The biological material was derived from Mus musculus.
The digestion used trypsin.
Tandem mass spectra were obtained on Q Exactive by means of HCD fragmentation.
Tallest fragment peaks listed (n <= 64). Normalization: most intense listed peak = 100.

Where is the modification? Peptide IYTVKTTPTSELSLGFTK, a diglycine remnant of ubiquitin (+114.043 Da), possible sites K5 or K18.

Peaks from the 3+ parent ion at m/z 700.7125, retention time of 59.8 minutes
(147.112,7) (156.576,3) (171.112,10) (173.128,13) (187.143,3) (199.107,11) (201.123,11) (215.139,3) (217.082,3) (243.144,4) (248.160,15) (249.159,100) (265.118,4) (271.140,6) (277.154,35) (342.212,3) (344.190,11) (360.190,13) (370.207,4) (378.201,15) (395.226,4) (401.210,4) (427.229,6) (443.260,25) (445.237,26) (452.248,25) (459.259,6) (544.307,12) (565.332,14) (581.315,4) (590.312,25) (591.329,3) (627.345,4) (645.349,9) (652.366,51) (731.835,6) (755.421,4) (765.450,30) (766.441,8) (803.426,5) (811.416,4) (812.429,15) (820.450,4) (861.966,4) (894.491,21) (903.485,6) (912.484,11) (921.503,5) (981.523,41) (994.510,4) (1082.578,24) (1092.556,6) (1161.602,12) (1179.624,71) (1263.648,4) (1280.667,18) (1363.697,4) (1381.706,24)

The modification resides on K5; written in full, IYTVK[+114.0429]TTPTSELSLGFTK. K5, not K18, is consistent with y6 at 652.366, y9 at 981.523 and y11 at 1179.624.

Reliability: confident
Ions assigned:
  249.16 a2
  1179.62 y11
  652.37 y6
  981.52 y9
  277.15 b2
  765.45 y7
  445.24 int K[+114.0429]TT
  590.31 y11^2+
  452.25 y4
  443.26 int TVK[+114.0429]
  1381.71 y13
  1082.58 y10
  894.49 y8
  1280.67 y12
  378.20 b3
  248.16 y2
  812.43 y14^2+
  565.33 y5
  360.19 b3-H2O
  173.13 int TV-CO
  544.31 int TVK[+114.0429]T
  1161.60 y11-H2O
  199.11 int TP
  912.48 y16^2+
  344.19 int K[+114.0429]T
  201.12 int TV
  171.11 int LG
  147.11 y1
  903.49 b7-H2O
  427.23 int K[+114.0429]TT-H2O
  459.26 b4-H2O
  803.43 b6-NH3
  921.50 b7
  395.23 y3
  1363.70 y13-H2O
  1263.65 y12-NH3
  820.45 b6
  861.97 y15^2+
  265.12 int YT
  581.32 y11-H2O^2+
  217.08 int SE
  342.21 int VK[+114.0429]